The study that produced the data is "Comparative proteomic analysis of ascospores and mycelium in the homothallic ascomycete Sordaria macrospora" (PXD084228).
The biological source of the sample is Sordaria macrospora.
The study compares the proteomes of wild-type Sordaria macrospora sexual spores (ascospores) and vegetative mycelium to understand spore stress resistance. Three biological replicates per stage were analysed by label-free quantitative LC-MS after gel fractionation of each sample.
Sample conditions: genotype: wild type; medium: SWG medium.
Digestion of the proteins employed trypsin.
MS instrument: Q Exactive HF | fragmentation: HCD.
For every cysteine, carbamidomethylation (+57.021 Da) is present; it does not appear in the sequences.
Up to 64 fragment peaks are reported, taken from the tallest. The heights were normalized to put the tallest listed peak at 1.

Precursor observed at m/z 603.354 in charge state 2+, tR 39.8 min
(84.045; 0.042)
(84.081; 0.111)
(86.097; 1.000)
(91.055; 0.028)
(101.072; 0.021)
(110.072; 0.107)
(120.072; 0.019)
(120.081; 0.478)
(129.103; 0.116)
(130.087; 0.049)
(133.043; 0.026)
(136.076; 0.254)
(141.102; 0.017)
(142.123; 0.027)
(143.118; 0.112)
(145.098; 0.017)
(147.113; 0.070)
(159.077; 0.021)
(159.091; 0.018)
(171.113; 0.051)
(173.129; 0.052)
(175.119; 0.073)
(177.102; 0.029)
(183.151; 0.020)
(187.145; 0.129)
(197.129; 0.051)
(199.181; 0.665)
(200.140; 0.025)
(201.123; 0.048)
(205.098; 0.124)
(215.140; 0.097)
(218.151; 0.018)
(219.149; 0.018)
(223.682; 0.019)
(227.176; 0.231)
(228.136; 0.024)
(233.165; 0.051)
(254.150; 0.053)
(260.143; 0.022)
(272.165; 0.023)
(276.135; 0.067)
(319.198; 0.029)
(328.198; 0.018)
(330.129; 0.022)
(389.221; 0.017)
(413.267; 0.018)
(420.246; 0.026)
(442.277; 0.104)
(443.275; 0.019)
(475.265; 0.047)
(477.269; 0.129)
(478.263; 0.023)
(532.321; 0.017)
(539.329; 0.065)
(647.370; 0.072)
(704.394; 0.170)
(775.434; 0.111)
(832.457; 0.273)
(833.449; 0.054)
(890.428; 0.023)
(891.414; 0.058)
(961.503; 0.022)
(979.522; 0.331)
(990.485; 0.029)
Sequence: LIFGAGGIGTTAK, 99%
Elemental formula: C55H92N14O16
Share of listed intensity explained: 72%
Cleavages seen: 10 of 12
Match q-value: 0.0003
Protein's organism: Sordaria macrospora
Order taken from the database: G7-I8
Assigned peaks:
immonium K-NH3	84.08
immonium L/I	86.10
immonium F	120.08
y1-H2O	129.10
y1-NH3	130.09
int(GI-CO)	143.12
y1	147.11
int(GT)	159.08
int(GI)	171.11
int(FG-CO)	177.10
a2	199.18
y2-H2O	200.14
y2-NH3	201.12
int(FG)	205.10
y2	218.15
b2	227.18
int(GGI)	228.14
int(FGA)	276.14
y3	319.20
int(IFGA)	389.22
y4	420.25
y5	477.27
y7	647.37
y8	704.39
y9	775.43
y10	832.46
y11-H2O	961.50
y11	979.52